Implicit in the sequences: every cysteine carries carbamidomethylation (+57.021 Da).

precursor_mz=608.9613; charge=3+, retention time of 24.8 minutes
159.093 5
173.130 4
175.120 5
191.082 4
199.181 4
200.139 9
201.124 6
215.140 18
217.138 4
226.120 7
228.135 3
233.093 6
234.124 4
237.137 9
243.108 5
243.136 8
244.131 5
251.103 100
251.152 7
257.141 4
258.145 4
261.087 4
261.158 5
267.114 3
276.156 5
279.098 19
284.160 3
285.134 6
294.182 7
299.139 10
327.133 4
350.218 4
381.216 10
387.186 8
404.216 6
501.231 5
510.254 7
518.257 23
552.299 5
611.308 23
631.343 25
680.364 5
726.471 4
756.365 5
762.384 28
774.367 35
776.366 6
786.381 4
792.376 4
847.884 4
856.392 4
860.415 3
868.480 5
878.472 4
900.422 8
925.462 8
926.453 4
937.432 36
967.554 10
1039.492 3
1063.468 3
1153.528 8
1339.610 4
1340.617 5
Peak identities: [(276.156, "y2 +EK"), (404.216, "y3 +Q"), (518.257, "y4 +N"), (631.343, "y5 +I"), (762.384, "y6 +M"), (1039.492, "y8 +NY"), (1153.528, "y9 +N"), (1339.610, "y10 +W"), (856.392, "y13++ +EDK"), (243.136, "b2 +IE"), (786.381, "b6"), (900.422, "b7 +N"), (258.145, "y2-H2O"), (387.186, "y3-NH3"), (501.231, "y4-NH3"), (847.884, "y13-NH3++"), (215.140, "a2"), (159.093, "imm. W"), (1340.617, "y10 iso1")]
Top hit: IEDKWNNYMINQEK, very strong
Modified residues: none
Theoretical neutral mass: 1823.8512 Da
Precursor mass error: +5.9 ppm
Backbone bonds with an ion: 11 of 13
Neutral mass: 1823.862 Da

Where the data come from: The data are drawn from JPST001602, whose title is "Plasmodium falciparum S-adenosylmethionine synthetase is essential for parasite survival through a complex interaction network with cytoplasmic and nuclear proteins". The sample: organism: Plasmodium falciparum; strain: NF54; extract: streptavidin pull-down of biotinylated proteins; method: nanoLC-MS/MS Orbitrap Exploris 480 DDA positive mode. Digestion was done with trypsin. MS2 fragmentation method: HCD.